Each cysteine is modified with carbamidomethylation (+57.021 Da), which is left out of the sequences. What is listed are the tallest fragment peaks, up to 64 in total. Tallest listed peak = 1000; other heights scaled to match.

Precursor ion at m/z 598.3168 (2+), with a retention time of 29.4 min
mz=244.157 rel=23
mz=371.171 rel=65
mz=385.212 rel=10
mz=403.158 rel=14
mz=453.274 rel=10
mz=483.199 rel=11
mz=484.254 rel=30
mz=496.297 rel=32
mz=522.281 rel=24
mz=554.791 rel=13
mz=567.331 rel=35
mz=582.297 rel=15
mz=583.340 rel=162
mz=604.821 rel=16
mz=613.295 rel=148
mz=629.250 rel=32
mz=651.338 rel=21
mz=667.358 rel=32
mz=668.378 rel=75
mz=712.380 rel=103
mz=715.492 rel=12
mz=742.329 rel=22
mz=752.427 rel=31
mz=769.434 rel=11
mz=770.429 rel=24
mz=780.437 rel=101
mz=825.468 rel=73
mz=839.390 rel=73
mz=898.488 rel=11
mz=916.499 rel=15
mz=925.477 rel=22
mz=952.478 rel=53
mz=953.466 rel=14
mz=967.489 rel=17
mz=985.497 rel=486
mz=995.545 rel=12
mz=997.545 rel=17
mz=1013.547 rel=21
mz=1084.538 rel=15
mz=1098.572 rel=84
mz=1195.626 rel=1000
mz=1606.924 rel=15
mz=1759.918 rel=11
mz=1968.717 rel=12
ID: PICLEPELPK
How sure: very strong, 99%
Formula: C54H90N12O16S
Calculated monoisotopic mass: 1194.6318 Da
Precursor mass error: -10.7 ppm
Matched intensity: 76%
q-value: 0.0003
Species: Periconia digitata
Observed mass: 1194.619 Da
Labelled peaks: y5 = 583.340; y6 = 712.380; y7 = 825.468; y8 = 985.497; y9 = 1098.572; b3 = 371.171; b4 = 484.254; b5 = 613.295; b7 = 839.390; b8 = 952.478; y8-H2O = 967.489; parent = 1195.626; internal CLE = 403.158

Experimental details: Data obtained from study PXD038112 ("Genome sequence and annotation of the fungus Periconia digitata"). The analysed material came from Periconia digitata. The sample: strain: Y3 (CNCM I-4278); material: mycelium. The peptides come from proteins digested with trypsin. Acquisition instrument: timsTOF Pro.